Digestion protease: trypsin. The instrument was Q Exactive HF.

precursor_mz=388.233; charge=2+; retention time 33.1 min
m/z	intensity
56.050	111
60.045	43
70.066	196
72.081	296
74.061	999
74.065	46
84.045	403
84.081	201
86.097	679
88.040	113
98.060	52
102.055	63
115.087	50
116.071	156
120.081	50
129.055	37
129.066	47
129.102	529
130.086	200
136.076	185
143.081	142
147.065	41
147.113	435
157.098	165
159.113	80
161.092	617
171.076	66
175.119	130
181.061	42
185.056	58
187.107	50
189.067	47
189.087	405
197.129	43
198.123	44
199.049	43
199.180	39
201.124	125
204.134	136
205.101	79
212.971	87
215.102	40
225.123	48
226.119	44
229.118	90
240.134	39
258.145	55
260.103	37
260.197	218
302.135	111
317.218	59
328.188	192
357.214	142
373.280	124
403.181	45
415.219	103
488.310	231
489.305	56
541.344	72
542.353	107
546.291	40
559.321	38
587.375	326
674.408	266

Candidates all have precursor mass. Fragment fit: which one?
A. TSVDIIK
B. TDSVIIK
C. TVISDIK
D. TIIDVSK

(A)
Looking at matched b and y ions, we get 8 for A, 5 for B, 4 for C and 2 for D.

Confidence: almost certain
Peak identities: 74.06: a1 | 86.10: imm. L/I | 161.09: a2 | 129.10: y1-H2O | 147.11: y1 | 189.09: b2 | 587.38: y5 | 72.08: imm. V | 674.41: y6 | 488.31: y4 | 260.20: y2 | 84.08: imm. K-NH3 | 130.09: y1-NH3 | 328.19: internal VDI | 201.12: internal DI-CO | 373.28: y3 | 88.04: imm. D | 302.14: internal SVD | 415.22: internal SVDI | 229.12: internal DI | 159.11: internal SV-CO | 171.08: b2-H2O | 187.11: internal SV | 403.18: b4 | 60.05: imm. S | 215.10: internal VD